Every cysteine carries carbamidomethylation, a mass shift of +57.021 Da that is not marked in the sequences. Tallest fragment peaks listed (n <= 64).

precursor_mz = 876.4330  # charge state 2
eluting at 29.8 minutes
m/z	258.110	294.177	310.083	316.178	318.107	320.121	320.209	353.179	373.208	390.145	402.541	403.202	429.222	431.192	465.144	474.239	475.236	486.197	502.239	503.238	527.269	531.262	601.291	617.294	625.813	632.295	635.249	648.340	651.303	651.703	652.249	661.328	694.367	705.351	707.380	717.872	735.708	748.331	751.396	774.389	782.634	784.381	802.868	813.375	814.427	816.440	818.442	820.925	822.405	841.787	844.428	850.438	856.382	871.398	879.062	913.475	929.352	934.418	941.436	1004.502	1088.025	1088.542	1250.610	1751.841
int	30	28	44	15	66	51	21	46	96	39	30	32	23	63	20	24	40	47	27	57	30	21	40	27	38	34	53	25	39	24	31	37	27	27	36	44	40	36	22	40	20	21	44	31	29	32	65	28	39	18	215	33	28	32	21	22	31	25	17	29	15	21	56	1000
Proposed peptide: GEMLAVM(+15.99)GELGM(+15.99)KPEK
ID confidence: 0.90
Close rivals: n/a
Mods: oxidation on M7 and oxidation on M12
Theoretical neutral mass: 1750.8304 Da
Precursor mass error: +12.0 ppm
Backbone bonds with an ion: 10 of 15
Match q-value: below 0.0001
Protein match: Glutamine synthetase (glnA, A0A0H3C9D7)
Location: 195-210
Species: Caulobacter vibrioides
Observed mass: 1750.851 Da
Order not shown by the fragments: G1-M3, M12-K13, P14-K16
Peak identities:
- 373.21: y3
- 648.34: y5
- 705.35: y6
- 818.44: y7
- 474.24: y8(2+)
- 1004.50: y9
- 1250.61: y11
- 625.81: y11(2+)
- 661.33: y12(2+)
- 717.87: y13(2+)
- 318.11: b3
- 431.19: b4
- 502.24: b5
- 601.29: b6
- 748.33: b7
- 934.42: b9
- 617.29: y11-NH3(2+)
- 774.39: y14-H2O(2+)
- 403.20: a4
- 1751.84: precursor

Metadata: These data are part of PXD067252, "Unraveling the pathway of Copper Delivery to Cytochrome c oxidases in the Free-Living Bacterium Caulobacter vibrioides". The sample analysed here came from Caulobacter vibrioides NA1000. The peptides result from digestion with trypsin. Instrument used: timsTOF Pro.